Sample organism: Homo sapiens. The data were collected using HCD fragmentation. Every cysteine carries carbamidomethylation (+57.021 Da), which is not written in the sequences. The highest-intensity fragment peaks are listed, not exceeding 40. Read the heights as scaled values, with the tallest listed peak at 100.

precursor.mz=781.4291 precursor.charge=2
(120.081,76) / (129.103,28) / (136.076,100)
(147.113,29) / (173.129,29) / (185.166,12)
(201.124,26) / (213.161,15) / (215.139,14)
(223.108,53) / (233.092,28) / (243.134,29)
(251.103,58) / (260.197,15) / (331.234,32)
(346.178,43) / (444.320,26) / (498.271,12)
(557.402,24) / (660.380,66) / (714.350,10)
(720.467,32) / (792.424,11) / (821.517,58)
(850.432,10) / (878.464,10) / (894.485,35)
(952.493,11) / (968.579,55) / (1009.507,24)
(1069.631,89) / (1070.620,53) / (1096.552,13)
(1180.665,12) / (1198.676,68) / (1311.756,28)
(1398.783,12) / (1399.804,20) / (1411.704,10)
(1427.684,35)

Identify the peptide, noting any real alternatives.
{"YSLETFTYLLALK": 0.99}

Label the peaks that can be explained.
y1+ 147.113; y2+ 260.197; y3+ 331.234; y4+ 444.320; y5+ 557.402; y6+ 720.467; y7+ 821.517; y8+ 968.579; y9+ 1069.631; y10+ 1198.676; y11+ 1311.756; y12+ 1398.783; b2+ 251.103; y1-H2O+ 129.103; y10-H2O+ 1180.665; b2-H2O+ 233.092; b3-H2O+ 346.178; a2+ 223.108; internal SL-CO 173.129; internal SL 201.124; internal LE-CO 215.139; internal LE 243.134; imm F 120.081; imm Y 136.076

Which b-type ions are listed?
b2.

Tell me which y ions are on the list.
y1, y2, y3, y4, y5, y6, y7, y8, y9, y10, y11 and y12.